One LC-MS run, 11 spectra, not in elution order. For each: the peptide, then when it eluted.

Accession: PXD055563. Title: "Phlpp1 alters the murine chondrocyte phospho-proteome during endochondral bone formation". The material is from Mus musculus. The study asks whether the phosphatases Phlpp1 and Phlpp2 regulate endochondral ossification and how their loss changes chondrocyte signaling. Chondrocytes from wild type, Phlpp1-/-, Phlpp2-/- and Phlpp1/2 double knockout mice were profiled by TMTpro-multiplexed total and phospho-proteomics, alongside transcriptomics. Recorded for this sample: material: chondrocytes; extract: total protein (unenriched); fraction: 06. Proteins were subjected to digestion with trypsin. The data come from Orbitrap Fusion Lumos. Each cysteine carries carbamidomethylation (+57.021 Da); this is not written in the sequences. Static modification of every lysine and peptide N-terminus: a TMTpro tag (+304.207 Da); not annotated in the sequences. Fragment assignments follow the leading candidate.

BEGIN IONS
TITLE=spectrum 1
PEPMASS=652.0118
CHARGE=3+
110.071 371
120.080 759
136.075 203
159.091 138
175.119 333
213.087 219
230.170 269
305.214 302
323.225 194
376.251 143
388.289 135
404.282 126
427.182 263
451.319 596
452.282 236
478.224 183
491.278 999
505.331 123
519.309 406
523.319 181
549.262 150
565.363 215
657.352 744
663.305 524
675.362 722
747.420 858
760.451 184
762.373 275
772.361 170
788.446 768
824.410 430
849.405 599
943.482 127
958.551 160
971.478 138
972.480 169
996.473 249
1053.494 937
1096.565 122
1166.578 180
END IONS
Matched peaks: 175.119 -> y1 +R, 478.224 -> y4 +SSE, 549.262 -> y5 +A, 663.305 -> y6 +N, 762.373 -> y7 +V, 849.405 -> y8 +S, 996.473 -> y9 +F, 1053.494 -> y10 +G, 1166.578 -> y11 +L, 376.251 -> b1 +A, 491.278 -> b2 +D, 675.362 -> b4 +PS, 788.446 -> b5 +L, 958.551 -> b7 +LG, 657.352 -> b4-H2O, 760.451 -> a5, 213.087 -> DP internal, 120.080 -> immonium F, 305.214 -> intact tag
Best candidate: ADPSLLGFSVNASSER
Estimated confidence: 0.99
Eluted at 94.5 min

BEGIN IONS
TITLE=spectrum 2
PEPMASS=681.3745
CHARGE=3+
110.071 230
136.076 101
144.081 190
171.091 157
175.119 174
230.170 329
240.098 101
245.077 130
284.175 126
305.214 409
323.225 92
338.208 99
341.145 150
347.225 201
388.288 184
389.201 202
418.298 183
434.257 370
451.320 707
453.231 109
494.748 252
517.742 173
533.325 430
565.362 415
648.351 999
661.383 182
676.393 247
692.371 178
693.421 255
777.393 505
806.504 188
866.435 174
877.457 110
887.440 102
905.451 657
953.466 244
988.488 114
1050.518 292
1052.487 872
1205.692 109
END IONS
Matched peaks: 451.320 -> y1 +K, 565.362 -> y2 +N, 693.421 -> y3 +Q, 806.504 -> y4 +I, 434.257 -> b1 +E, 533.325 -> b2 +V, 648.351 -> b3 +D, 777.393 -> b4 +E, 905.451 -> b5 +Q, 1052.487 -> b6 +M(ox), 676.393 -> y3-NH3, 887.440 -> b5-H2O, 988.488 -> b6-CH4SO, 877.457 -> a5, 245.077 -> DE internal, 305.214 -> intact tag
Best candidate: EVDEQM(ox)LAIQNK
Estimated confidence: 0.99
Eluted at 69.3 min

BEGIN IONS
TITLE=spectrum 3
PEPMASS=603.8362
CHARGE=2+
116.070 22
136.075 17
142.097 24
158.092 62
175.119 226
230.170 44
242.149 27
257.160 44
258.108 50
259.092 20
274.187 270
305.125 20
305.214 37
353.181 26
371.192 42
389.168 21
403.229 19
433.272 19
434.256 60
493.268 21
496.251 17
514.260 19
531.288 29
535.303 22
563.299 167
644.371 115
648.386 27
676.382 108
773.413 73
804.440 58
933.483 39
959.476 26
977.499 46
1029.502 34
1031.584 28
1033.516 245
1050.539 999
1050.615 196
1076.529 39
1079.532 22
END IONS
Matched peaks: 175.119 -> y1 +R, 274.187 -> y2 +V, 403.229 -> y3 +E, 531.288 -> y4 +Q, 644.371 -> y5 +I, 773.413 -> y6 +E, 434.256 -> b1 +E, 563.299 -> b2 +E, 676.382 -> b3 +I, 804.440 -> b4 +Q, 933.483 -> b5 +E, 158.092 -> y1-NH3, 257.160 -> y2-NH3, 514.260 -> y4-NH3, 535.303 -> a2, 648.386 -> a3, 353.181 -> EIQ-H2O internal, 371.192 -> EIQ internal, 305.214 -> intact tag
Best candidate: EEIQEVR
Estimated confidence: 0.95
Eluted at 44.9 min

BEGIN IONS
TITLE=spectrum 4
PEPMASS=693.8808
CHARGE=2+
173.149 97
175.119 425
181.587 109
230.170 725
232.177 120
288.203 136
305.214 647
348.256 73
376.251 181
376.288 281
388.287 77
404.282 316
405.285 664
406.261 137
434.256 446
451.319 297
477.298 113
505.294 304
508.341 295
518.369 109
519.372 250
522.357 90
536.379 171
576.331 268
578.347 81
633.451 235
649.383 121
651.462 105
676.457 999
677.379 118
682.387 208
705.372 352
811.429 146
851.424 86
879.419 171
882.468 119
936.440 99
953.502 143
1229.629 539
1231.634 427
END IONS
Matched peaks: 451.319 -> y1 +K, 522.357 -> y2 +A, 682.387 -> y3 +C, 811.429 -> y4 +E, 882.468 -> y5 +A, 376.251 -> b1 +A, 505.294 -> b2 +E, 576.331 -> b3 +A, 705.372 -> b4 +E, 936.440 -> b6 +CA, 348.256 -> a1, 477.298 -> a2, 677.379 -> a4, 305.214 -> intact tag
Best candidate: AEAECAK
Estimated confidence: 0.99
Eluted at 36.6 min

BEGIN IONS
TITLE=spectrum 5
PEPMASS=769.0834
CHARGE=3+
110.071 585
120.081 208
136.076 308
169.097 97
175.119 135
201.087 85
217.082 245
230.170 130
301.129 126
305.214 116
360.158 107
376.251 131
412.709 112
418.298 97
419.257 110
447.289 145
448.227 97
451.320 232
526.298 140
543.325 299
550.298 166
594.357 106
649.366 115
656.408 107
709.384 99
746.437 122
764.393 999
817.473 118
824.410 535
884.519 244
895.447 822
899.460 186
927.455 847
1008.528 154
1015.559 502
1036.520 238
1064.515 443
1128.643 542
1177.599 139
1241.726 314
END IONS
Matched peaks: 175.119 -> y1 +R, 543.325 -> y5, 656.408 -> y6 +I, 884.519 -> y8 +DL, 1015.559 -> y9 +M, 1128.643 -> y10 +I, 1241.726 -> y11 +L, 419.257 -> b1 +N, 550.298 -> b2 +M, 649.366 -> b3 +V, 764.393 -> b4 +D, 927.455 -> b5 +Y, 1064.515 -> b6 +H, 1177.599 -> b7 +L, 526.298 -> y5-NH3, 899.460 -> a5, 1036.520 -> a6, 169.097 -> PA internal, 301.129 -> YH internal, 360.158 -> IMD internal, 110.071 -> immonium H, 136.076 -> immonium Y, 305.214 -> intact tag
Best candidate: NMVDYHLIMDLIPAISR
Estimated confidence: 0.99
Eluted at 126.7 min

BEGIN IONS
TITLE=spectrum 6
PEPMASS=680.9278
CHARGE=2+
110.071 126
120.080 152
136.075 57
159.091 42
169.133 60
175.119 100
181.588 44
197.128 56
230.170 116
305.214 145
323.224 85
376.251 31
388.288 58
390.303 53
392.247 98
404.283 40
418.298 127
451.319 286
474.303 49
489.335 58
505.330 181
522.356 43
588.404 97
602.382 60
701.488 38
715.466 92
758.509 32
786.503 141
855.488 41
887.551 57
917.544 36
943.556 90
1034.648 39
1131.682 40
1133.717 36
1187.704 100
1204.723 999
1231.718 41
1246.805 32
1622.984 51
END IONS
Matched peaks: 175.119 -> y1 +R, 474.303 -> y4 +VLS, 943.556 -> y9, 418.298 -> b1 +L, 489.335 -> b2 +A, 588.404 -> b3 +V, 701.488 -> b4 +I, 758.509 -> b5 +G, 887.551 -> b6 +E, 855.488 -> y8-NH3, 390.303 -> a1, 305.214 -> intact tag
Best candidate: LAVIGEVLSR
Estimated confidence: 0.99
Probably mixed in: SIPLAMAPVFEQK, charge 3, m/z 680.40; its peaks: 451.319 -> y1, 505.330 -> b2, 602.382 -> b3, 715.466 -> b4, 786.503 -> b5, 917.544 -> b6
Eluted at 111.4 min

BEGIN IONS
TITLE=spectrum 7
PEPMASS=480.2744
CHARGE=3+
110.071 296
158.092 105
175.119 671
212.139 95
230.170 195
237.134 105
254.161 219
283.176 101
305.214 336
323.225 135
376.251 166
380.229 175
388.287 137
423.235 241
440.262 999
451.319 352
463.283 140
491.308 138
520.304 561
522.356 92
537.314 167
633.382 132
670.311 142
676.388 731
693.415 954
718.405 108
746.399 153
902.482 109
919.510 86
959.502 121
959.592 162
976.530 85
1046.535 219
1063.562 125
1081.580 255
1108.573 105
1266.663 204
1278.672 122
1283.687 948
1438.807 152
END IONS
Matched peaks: 175.119 -> y1 +R, 440.262 -> y4 +PPA, 693.415 -> y6 +PR, 919.510 -> y8 +PE, 976.530 -> y9 +G, 1063.562 -> y10 +S, 376.251 -> b1 +A, 463.283 -> b2 +S, 520.304 -> b3 +G, 746.399 -> b5 +PE, 158.092 -> y1-NH3, 423.235 -> y4-NH3, 676.388 -> y6-NH3, 902.482 -> y8-NH3, 959.502 -> y9-NH3, 1046.535 -> y10-NH3, 718.405 -> a5, 1438.807 -> precursor, 254.161 -> PR internal, 305.214 -> intact tag
Best candidate: ASGPEPRPPAR
Estimated confidence: 0.99
Eluted at 30.4 min

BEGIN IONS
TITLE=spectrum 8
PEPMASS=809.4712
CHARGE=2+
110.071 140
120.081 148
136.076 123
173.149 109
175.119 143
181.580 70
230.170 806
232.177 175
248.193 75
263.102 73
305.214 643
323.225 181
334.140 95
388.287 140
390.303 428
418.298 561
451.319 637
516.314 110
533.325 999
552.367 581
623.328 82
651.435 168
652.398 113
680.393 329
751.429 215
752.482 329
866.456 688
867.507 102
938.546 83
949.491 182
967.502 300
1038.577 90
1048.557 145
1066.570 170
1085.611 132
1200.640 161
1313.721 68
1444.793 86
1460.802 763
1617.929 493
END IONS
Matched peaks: 451.319 -> y1 +K, 552.367 -> y2 +T, 651.435 -> y3 +V, 752.482 -> y4 +T, 867.507 -> y5 +D, 938.546 -> y6 +A, 1085.611 -> y7 +F, 1200.640 -> y8 +D, 418.298 -> b1 +I, 533.325 -> b2 +D, 680.393 -> b3 +F, 751.429 -> b4 +A, 866.456 -> b5 +D, 967.502 -> b6 +T, 1066.570 -> b7 +V, 949.491 -> b6-H2O, 1048.557 -> b7-H2O, 390.303 -> a1, 652.398 -> a3, 1038.577 -> a7, 1617.929 -> precursor, 263.102 -> DF internal, 334.140 -> DFA internal, 120.081 -> immonium F, 305.214 -> intact tag
Best candidate: IDFADTVTK
Estimated confidence: 0.99
Eluted at 88.0 min

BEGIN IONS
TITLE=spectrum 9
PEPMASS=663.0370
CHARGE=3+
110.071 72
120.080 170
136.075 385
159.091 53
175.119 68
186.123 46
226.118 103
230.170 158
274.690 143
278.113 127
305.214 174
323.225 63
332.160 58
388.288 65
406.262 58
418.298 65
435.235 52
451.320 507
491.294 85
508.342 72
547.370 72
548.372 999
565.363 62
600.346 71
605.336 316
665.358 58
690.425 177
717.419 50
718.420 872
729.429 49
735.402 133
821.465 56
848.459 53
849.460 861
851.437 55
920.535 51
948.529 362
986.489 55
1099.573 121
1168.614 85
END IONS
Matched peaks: 451.320 -> y1 +K, 548.372 -> y2 +P, 274.690 -> y2^2+, 491.294 -> b1 +W, 605.336 -> b3 +GG, 718.420 -> b4 +I, 849.460 -> b5 +M, 948.529 -> b6 +V, 690.425 -> a4, 821.465 -> a5, 920.535 -> a6, 278.113 -> YN internal, 136.075 -> immonium Y, 159.091 -> immonium W, 305.214 -> intact tag
Best candidate: WGGIMVYNVDPK
Estimated confidence: 0.99
Eluted at 104.2 min

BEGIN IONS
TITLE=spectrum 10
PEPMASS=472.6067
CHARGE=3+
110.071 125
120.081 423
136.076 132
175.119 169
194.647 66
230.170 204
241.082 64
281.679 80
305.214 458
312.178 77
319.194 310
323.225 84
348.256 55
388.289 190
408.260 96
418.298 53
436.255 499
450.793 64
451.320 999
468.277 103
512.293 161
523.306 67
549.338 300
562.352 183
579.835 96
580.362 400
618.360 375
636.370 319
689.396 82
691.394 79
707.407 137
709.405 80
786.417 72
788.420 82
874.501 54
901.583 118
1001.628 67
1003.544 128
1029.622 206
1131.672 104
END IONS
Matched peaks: 451.320 -> y1 +K, 580.362 -> y2 +E, 709.405 -> y3 +E, 436.255 -> b1 +M, 549.338 -> b2 +L, 636.370 -> b3 +S, 707.407 -> b4 +A, 562.352 -> y2-H2O, 281.679 -> y2-H2O^2+, 691.394 -> y3-H2O, 618.360 -> b3-H2O, 689.396 -> b4-H2O, 408.260 -> a1, 305.214 -> intact tag
Best candidate: MLSAEEK
Estimated confidence: 0.99
Eluted at 64.4 min

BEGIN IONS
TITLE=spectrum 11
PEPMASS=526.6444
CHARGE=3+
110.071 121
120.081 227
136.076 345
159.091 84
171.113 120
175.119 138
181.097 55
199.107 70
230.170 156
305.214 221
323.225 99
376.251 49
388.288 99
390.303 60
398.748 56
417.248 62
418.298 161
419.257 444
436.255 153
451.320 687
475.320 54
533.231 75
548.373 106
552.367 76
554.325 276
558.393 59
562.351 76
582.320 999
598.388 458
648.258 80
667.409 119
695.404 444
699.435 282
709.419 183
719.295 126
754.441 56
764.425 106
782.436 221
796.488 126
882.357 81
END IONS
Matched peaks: 451.320 -> y1 +K, 598.388 -> y2 +F, 699.435 -> y3 +T, 796.488 -> y4 +P, 398.748 -> y4^2+, 419.257 -> b1 +N, 582.320 -> b2 +Y, 695.404 -> b3 +L, 782.436 -> b4 +S, 764.425 -> b4-H2O, 554.325 -> a2, 667.409 -> a3, 754.441 -> a4, 171.113 -> PT-CO internal, 181.097 -> PT-H2O internal, 199.107 -> PT internal, 120.081 -> immonium F, 136.076 -> immonium Y, 305.214 -> intact tag
Best candidate: NYLSPTFK
Estimated confidence: 0.99
Eluted at 83.1 min